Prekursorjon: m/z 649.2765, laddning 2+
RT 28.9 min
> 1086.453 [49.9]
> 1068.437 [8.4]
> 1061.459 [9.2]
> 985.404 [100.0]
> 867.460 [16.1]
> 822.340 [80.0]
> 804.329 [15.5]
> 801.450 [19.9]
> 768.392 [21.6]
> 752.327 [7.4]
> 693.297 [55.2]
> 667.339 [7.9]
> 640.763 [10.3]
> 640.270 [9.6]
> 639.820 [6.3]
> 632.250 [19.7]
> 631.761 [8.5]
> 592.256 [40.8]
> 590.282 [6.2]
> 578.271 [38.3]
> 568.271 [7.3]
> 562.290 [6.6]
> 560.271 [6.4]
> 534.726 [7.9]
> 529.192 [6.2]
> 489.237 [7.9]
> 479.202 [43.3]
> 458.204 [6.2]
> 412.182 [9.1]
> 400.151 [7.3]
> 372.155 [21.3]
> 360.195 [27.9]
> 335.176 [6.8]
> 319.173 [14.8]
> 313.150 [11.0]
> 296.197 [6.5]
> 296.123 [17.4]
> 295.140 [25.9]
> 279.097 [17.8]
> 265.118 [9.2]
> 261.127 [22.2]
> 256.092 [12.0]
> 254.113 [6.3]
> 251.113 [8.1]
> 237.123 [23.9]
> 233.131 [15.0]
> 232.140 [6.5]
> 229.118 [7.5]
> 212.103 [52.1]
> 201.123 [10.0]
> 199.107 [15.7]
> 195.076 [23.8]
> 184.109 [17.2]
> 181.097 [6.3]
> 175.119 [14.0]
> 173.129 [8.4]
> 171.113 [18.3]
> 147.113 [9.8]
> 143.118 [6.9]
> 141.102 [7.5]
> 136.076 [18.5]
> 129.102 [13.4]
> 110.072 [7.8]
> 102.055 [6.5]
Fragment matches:
m/z 175.119: y1
m/z 232.140: y2
m/z 319.173: y3
m/z 479.202: y4
m/z 578.271: y5
m/z 693.297: y6
m/z 822.340: y7
m/z 985.404: y8
m/z 1086.453: y9
m/z 592.256: y10++
m/z 212.103: b2
m/z 313.150: b3
m/z 804.329: y7-H2O
m/z 1068.437: y9-H2O
m/z 534.726: y9-H2O++
m/z 195.076: b2-NH3
m/z 295.140: b3-H2O
m/z 296.123: b3-NH3
m/z 458.204: b4-H2O
m/z 184.109: a2
m/z 640.270: prec-H2O++
m/z 640.763: prec-NH3++
m/z 171.113: internal PT-CO
m/z 181.097: internal PT-H2O
m/z 199.107: internal PT
m/z 237.123: internal TY-CO
m/z 265.118: internal TY
m/z 102.055: E immonium
m/z 136.076: Y immonium
Potential peptides:
1) NPTYEDVC(cam)SGR, 99%
Formula: C52H80N16O21S
Theoretical neutral mass: 1296.5405 Da
Precursor mass error: -1.6 ppm
Intensity explained: 66%
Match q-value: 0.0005
Residues the ladder does not order: none

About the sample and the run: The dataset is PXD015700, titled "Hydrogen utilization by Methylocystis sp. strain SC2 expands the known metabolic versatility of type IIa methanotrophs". Biological source: Methylocystis hydrogenophila. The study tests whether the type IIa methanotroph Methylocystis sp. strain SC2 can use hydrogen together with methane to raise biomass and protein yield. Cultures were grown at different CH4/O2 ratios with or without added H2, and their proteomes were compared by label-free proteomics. Sample details: strain: SC2; material: cells. The protein sample was treated with trypsin for digestion. Mass spectrometer used: Q Exactive.